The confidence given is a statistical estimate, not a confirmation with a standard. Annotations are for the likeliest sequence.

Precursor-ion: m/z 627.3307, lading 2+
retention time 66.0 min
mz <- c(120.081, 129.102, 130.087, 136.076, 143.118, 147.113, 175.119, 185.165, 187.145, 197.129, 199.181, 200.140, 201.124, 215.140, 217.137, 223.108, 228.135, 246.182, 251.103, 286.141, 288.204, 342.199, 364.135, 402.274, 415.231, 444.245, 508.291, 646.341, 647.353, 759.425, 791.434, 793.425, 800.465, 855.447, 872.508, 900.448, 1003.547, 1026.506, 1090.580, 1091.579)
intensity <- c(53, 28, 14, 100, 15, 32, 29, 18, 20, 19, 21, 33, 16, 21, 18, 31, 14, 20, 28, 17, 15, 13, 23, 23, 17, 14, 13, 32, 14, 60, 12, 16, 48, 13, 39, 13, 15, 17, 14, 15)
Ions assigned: {"129.102": "y1-18", "130.087": "y1-17", "136.076": "immonium Y", "147.113": "y1", "246.182": "y2", "364.135": "b3-18", "402.274": "y4", "646.341": "y6", "759.425": "y7", "872.508": "y8", "1090.580": "y10", "1091.579": "y10 isotope"}
Possible identities:
1. YAM[+15.9949]LIEDGVVK, 99%
Mods: oxidation on M3 | Molecular formula: C56H92N12O18S | Theoretical neutral mass: 1252.6373 Da | Precursor error: +7.6 ppm | Explained intensity: 41% | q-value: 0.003 | Residues the ladder does not order: A2-M3, E6-D7, G8-V9

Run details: The peptides result from digestion with trypsin. Tandem mass spectra were obtained on Orbitrap Fusion Lumos.